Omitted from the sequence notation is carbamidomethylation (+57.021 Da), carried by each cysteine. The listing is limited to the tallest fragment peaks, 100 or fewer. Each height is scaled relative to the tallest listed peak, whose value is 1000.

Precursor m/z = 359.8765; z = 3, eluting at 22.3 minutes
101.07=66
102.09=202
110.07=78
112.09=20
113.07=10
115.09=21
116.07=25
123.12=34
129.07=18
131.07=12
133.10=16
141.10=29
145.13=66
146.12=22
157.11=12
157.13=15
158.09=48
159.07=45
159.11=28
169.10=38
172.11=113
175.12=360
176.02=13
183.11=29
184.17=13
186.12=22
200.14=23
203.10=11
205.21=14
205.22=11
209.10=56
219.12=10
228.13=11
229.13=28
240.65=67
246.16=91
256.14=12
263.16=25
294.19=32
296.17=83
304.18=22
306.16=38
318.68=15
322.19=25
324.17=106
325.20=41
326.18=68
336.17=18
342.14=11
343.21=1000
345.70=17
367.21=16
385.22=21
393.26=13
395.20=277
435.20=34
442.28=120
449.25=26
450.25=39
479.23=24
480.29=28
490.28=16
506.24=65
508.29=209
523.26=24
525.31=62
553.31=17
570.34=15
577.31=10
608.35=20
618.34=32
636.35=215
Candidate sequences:
  SVHAIQVPAR, almost certain
Modified residues: none | Formula: C47H80N16O13 | Calculated monoisotopic mass: 1076.6091 Da | Backbone bonds with an ion: 7 of 9 | Observed mass: 1076.608 Da | Order not fixed by the main ion series: S1-H3
Peak identities: y1 +R 175.12; y2 +A 246.16; y3 +P 343.21; y3(2+) 172.11; y4 +V 442.28; y5 +Q 570.34; b3 +SVH 324.17; b4 +A 395.20; b5 +I 508.29; b6 +Q 636.35; b6(2+) 318.68; y1-H2O 157.11; y1-NH3 158.09; y2-NH3 229.13; y3-H2O 325.20; y3-NH3 326.18; y5-NH3 553.31; b2-H2O 169.10; b3-H2O 306.16; b5-H2O 490.28; b6-H2O 618.34; a2 159.11; a4 367.21; a5 480.29; a6 608.35; int. QV-CO 200.14; int. HA 209.10; int. QV 228.13; int. HAI 322.19; int. HAIQ 450.25; immonium Q 101.07; immonium H 110.07; immonium R-NH3 112.09

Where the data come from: The sample was taken from Homo sapiens. Experimental condition: strain: U2OS; material: cells; method: Q Exactive HF. The proteins were cleaved with trypsin. The fragments were produced by HCD.